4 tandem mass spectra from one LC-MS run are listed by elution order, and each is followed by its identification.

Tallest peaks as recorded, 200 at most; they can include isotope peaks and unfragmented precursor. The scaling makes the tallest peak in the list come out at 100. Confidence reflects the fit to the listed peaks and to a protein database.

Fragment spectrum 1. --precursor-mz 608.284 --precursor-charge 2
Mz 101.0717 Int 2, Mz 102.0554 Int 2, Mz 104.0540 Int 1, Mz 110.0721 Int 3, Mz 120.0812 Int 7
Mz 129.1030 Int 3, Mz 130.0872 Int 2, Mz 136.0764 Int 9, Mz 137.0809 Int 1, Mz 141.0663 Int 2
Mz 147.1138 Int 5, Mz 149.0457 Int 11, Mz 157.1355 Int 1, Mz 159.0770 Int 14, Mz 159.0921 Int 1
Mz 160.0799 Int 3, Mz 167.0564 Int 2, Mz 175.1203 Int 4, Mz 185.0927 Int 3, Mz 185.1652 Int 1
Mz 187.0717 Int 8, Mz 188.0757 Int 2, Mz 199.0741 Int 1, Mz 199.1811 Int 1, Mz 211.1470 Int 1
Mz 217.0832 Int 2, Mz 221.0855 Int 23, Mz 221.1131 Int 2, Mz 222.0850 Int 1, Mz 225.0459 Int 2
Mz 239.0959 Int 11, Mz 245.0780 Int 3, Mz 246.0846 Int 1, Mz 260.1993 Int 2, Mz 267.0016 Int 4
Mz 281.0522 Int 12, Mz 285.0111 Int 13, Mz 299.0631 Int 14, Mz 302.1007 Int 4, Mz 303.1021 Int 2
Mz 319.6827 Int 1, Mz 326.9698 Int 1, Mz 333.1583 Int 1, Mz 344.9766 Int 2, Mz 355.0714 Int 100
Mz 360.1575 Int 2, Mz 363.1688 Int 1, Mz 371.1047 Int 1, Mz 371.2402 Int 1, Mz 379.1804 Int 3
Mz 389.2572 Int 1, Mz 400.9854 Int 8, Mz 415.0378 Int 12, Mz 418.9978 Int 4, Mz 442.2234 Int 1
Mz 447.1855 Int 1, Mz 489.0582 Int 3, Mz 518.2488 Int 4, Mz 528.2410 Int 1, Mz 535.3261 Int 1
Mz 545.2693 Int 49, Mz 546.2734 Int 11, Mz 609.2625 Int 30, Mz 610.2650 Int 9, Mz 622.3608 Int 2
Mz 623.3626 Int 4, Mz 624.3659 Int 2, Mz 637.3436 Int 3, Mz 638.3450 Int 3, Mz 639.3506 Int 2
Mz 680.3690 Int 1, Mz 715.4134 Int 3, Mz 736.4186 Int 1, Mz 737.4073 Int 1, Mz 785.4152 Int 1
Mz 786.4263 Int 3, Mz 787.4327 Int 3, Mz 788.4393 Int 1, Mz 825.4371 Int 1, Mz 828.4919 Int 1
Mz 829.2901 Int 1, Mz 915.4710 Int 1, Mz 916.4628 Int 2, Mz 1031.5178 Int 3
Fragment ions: y1 +K at 147.1138, y2 +L at 260.1993, y4 +FQ at 535.3261, y5 +S at 622.3608, y6 +Y at 785.4152, b2 +DA at 187.0717, b3 +D at 302.1007, y1-H2O at 129.1030, y1-NH3 at 130.0872, a2 at 159.0770, immonium Q at 101.0717, immonium E at 102.0554, immonium F at 120.0812, immonium Y at 136.0764, immonium Y M+1 at 137.0809, a2 M+1 at 160.0799, b2 M+1 at 188.0757, b3 M+1 at 303.1021
Likeliest peptide: DADEYSFQLK (highly likely, 90%)

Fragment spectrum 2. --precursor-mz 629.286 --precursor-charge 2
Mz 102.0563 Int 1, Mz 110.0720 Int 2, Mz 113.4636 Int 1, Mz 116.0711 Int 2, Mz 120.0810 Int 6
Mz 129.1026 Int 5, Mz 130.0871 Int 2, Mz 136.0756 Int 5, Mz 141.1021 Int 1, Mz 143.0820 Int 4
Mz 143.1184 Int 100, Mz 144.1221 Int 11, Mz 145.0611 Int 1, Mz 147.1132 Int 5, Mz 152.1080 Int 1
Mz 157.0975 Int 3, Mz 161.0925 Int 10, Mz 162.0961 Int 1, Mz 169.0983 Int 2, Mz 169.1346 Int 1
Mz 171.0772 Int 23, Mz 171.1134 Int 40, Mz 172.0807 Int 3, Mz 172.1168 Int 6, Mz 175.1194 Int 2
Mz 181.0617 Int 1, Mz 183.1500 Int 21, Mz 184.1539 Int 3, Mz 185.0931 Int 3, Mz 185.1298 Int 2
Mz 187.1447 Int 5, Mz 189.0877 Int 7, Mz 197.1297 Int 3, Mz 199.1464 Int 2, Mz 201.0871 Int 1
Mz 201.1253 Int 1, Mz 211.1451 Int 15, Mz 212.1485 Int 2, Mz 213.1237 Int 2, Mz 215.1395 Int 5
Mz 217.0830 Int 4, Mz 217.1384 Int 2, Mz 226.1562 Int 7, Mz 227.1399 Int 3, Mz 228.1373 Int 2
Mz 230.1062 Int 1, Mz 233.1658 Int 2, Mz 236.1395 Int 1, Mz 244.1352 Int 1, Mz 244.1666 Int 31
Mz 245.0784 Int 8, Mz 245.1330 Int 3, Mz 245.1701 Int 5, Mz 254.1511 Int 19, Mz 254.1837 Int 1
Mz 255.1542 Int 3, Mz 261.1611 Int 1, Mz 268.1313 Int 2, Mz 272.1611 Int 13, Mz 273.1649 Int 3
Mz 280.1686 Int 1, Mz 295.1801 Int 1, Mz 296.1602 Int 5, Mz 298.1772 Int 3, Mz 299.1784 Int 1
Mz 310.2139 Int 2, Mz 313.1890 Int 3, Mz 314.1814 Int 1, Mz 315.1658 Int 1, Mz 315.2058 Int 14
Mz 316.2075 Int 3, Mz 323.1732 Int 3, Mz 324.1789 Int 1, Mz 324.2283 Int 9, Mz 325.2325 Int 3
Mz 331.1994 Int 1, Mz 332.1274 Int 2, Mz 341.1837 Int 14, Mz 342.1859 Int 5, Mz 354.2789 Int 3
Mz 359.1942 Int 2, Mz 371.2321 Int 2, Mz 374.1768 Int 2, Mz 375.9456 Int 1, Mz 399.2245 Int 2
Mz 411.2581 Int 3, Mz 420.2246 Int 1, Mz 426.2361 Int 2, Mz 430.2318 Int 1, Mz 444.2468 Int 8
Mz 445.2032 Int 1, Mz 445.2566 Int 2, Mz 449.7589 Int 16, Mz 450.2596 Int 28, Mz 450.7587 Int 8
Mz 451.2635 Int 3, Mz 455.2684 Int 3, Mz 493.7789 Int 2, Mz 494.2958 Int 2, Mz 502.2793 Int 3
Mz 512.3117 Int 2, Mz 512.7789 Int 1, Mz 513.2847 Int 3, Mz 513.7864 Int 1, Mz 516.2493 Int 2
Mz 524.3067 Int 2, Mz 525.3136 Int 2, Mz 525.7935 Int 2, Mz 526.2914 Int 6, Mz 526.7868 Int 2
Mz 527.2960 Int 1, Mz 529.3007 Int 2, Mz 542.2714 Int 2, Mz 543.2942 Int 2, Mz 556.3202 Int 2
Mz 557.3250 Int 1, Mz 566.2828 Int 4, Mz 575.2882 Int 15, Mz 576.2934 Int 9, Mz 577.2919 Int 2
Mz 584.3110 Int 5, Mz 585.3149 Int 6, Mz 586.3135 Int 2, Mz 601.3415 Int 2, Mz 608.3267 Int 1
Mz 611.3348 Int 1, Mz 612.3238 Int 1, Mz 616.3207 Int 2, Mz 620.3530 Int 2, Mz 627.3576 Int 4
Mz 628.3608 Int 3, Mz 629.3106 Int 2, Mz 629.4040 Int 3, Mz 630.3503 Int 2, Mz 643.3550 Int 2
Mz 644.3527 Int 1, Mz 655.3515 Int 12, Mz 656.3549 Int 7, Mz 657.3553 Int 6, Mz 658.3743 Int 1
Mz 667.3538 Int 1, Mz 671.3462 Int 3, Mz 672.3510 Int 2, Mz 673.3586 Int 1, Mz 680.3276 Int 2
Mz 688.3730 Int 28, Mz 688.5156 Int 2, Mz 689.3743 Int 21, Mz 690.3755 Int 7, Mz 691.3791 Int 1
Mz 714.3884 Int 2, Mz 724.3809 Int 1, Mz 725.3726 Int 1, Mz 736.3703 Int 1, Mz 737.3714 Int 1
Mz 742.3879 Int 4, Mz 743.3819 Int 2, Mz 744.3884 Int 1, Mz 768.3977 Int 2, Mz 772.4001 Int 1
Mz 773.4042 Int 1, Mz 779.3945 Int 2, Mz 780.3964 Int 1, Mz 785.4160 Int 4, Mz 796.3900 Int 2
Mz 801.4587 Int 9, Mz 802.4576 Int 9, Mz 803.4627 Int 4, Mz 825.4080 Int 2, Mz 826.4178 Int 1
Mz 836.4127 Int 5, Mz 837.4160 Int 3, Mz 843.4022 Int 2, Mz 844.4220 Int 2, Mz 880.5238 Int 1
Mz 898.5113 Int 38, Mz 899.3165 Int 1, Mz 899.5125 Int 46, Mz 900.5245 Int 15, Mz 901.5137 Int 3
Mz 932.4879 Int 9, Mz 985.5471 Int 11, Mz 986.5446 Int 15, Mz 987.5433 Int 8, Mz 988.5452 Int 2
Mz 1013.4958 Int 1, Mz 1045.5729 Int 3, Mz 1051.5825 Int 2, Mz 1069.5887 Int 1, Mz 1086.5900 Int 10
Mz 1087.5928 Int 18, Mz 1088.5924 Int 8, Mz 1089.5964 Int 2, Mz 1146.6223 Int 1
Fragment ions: y1 +R at 175.1194, y4 +PFM(ox) at 566.2828, y5 +N at 680.3276, y8 +LGY at 1013.4958, b2 +DE at 245.0784, y4-CH4SO at 502.2793, y5-CH4SO at 616.3207, a2 at 217.0830, immonium E at 102.0563, immonium F at 120.0810, immonium Y at 136.0756
Likeliest peptide: DELGYNPFM(ox)R (highly likely, 90%)
Probable second peptide in the scan: GITSPILMEAPK, 2+, precursor 628.85. Ions: y1 at 147.1132, b2 at 171.1134, y2 at 244.1666, b3 at 272.1611, b4 at 359.1942, y4 at 444.2468, y5 at 575.2882, y6 at 688.3730, y7 at 801.4587, y8 at 898.5113, y10 at 1086.5900

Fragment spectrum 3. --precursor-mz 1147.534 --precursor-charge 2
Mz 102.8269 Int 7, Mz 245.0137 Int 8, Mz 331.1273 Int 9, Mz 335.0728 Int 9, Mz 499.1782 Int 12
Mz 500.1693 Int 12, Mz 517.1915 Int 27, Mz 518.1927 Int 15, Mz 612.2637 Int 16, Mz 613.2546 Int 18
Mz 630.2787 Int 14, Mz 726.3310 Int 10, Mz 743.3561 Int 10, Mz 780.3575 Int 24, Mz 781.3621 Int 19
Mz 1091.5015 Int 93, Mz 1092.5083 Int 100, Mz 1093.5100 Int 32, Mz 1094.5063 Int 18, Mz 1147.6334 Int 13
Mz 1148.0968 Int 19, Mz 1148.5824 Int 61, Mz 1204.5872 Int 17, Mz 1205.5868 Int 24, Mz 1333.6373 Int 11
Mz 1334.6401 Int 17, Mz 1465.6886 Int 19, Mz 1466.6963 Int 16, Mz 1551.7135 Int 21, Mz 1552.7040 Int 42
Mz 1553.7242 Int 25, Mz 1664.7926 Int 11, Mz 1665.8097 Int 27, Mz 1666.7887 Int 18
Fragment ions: y7 at 780.3575, y10 +PVD at 1091.5015, y11 +I at 1204.5872, y12 +E at 1333.6373, y14 +SM at 1551.7135, y15 +L at 1664.7926, b3 +TDN at 331.1273, b5 +AD at 517.1915, b6 +I at 630.2787, b7 +L at 743.3561, b5-H2O at 499.1782, b5-NH3 at 500.1693, b6-H2O at 612.2637, b6-NH3 at 613.2546, b7-NH3 at 726.3310, b5 M+1 at 518.1927, y7 M+1 at 781.3621, y10 M+1 at 1092.5083, y10 M+2 at 1093.5100, y10 M+3 at 1094.5063, y11 M+1 at 1205.5868, y12 M+1 at 1334.6401
Likeliest peptide: TDNADILSMEIPVDMMQSAGR (highly likely, 90%)

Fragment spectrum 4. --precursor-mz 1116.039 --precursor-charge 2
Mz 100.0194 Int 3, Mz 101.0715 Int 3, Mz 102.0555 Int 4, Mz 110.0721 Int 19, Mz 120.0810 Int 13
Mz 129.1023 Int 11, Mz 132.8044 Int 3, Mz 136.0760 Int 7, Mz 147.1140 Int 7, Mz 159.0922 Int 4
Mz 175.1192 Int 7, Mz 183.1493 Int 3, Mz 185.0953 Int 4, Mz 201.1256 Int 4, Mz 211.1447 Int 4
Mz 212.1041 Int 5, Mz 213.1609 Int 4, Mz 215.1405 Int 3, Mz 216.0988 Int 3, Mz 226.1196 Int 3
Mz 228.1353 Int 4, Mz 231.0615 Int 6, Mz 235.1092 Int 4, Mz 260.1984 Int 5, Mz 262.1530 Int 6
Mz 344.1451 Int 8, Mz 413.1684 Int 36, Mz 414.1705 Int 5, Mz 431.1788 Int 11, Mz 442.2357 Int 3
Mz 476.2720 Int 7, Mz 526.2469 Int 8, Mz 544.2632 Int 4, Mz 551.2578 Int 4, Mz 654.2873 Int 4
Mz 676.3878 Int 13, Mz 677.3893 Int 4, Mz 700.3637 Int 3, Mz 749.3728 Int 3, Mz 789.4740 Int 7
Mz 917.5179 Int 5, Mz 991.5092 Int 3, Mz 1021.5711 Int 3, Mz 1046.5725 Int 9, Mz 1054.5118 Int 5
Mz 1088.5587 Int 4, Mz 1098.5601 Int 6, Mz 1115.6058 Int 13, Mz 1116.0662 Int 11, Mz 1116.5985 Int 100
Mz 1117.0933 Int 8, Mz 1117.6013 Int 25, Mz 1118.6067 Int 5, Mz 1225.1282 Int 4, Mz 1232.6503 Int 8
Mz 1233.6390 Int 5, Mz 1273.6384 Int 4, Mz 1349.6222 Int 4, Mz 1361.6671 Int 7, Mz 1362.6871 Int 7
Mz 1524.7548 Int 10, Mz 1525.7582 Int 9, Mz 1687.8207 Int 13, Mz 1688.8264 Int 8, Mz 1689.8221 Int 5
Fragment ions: y1 +K at 147.1140, y2 +L at 260.1984, y4 +SE at 476.2720, y6 +SL at 676.3878, y7 +L at 789.4740, y8 +Q at 917.5179, y9 +E at 1046.5725, y11 +DA at 1232.6503, y12 +E at 1361.6671, y13 +Y at 1524.7548, y14 +Y at 1687.8207, b2 +DD at 231.0615, b3 +L at 344.1451, b4 +S at 431.1788, b5 +I at 544.2632, y1-H2O at 129.1023, b4-H2O at 413.1684, b5-H2O at 526.2469, internal LS at 201.1256, immonium Q at 101.0715, immonium E at 102.0555, immonium Y at 136.0760, b4-H2O M+1 at 414.1705, y6 M+1 at 677.3893, y13 M+1 at 1525.7582, y14 M+1 at 1688.8264, y14 M+2 at 1689.8221
Likeliest peptide: DDLSIYYEDAEQLSLSELK (almost certain, 99%)

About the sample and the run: The biological material was derived from Saccharomyces cerevisiae. The sample: material: mitochondria; genotype: wild type; method: Orbitrap Exploris 480, DDA positive mode. The digestion used trypsin. Tandem mass spectra were obtained by HCD.